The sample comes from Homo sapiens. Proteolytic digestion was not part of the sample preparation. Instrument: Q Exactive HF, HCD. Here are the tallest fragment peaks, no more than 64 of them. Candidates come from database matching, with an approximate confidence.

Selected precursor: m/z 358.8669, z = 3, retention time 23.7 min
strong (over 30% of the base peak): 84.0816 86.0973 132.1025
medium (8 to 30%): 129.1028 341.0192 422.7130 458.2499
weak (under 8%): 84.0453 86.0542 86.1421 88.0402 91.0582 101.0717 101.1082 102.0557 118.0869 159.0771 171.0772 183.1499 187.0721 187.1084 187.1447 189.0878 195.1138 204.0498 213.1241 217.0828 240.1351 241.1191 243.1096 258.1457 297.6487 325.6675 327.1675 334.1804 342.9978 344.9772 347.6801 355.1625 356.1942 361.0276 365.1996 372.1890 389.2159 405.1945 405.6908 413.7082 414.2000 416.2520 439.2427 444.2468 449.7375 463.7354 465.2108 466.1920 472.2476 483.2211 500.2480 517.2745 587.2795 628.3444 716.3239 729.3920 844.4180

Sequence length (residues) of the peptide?
Peptide length = 9 residues.

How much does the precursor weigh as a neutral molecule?
First m/z − 1.00728, then × 3: 1073.579 Da.

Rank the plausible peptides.
- KENQKTDVL, 99%

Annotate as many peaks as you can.
84.0453 is Imm-E-H2O; 84.0816 is Imm-K-NH3; 86.0973 is Imm-L/I; 88.0402 is Imm-D; 101.0717 is Imm-Q; 101.1082 is a1; 102.0557 is Imm-E; 132.1025 is y1; 189.0878 is TD-CO internal; 217.0828 is TD internal; 240.1351 is b2-H2O; 241.1191 is b2-NH3; 243.1096 is NQ internal; 258.1457 is b2; 355.1625 is b3-NH3; 356.1942 is b6-H2O++; 365.1996 is b6++; 372.1890 is b3; 413.7082 is b7-H2O++; 414.2000 is b7-NH3++; 422.7130 is b7++; 444.2468 is KTDV internal; 463.7354 is b8-NH3++; 472.2476 is b8++; 483.2211 is b4-NH3; 500.2480 is b4; 628.3444 is b5; 729.3920 is b6; 844.4180 is b7

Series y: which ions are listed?
y1.